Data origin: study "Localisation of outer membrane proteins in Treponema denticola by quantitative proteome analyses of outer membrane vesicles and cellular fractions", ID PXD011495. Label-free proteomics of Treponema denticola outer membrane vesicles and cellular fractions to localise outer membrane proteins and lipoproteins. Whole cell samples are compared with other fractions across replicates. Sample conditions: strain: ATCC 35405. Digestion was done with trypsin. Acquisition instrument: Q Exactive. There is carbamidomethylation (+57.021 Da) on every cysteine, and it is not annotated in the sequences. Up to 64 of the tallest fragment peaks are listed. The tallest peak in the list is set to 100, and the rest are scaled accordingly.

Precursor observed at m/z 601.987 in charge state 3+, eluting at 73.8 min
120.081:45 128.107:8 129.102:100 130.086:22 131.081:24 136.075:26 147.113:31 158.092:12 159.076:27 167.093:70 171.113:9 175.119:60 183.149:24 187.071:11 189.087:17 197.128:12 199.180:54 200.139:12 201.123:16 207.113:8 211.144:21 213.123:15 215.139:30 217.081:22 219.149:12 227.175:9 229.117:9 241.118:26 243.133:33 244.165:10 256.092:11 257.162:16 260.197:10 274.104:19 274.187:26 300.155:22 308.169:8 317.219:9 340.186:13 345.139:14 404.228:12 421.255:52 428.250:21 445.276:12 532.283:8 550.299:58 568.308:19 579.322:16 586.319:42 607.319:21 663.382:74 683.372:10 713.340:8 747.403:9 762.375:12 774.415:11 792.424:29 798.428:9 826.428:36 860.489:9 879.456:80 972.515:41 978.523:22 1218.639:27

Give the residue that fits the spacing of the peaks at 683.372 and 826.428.
The spacing comes out at 143.056. That corresponds to glutamate (E) with methylation, residue mass 143.058.

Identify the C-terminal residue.
Arginine (R).

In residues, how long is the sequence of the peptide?
16 residues.

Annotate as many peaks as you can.
175.119  y(1)
274.187  y(2)
421.255  y(3)
550.299  y(4)
663.382  y(5)
792.424  y(6)
879.456  y(7)
978.523  y(8)
1218.639  y(10)
159.076  b(2)
274.104  b(3)
345.139  b(4)
586.319  b(6)
683.372  b(7)
826.428  b(8)
158.092  y(1)-17
257.162  y(2)-17
404.228  y(3)-17
532.283  y(4)-18
774.415  y(6)-18
256.092  b(3)-18
568.308  b(6)-18
131.081  a(2)
183.149  int LP-28
187.071  int DA
189.087  int SE-28
200.139  int AK
211.144  int LP
213.123  int PE(me)-28
215.139  int E(me)V-28
217.081  int SE
241.118  int PE(me)
243.133  int E(me)V
340.186  int PE(me)V
428.250  int DAKL
120.081  imm F

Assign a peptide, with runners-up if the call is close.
{"ASDAKLPE(me)VSELEFVR": "highly likely"}

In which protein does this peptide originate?
Probable glycine dehydrogenase (decarboxylating) subunit 2 (gcvPB, P62031), residues 34 to 49.

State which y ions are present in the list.
y1, y2, y3, y4, y5, y6, y7, y8 and y10.

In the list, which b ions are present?
b2, b3, b4, b6, b7 and b8.

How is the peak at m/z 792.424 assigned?
At m/z 792.424: y(6), corresponding to the last 6 residues (ELEFVR), charge 1+.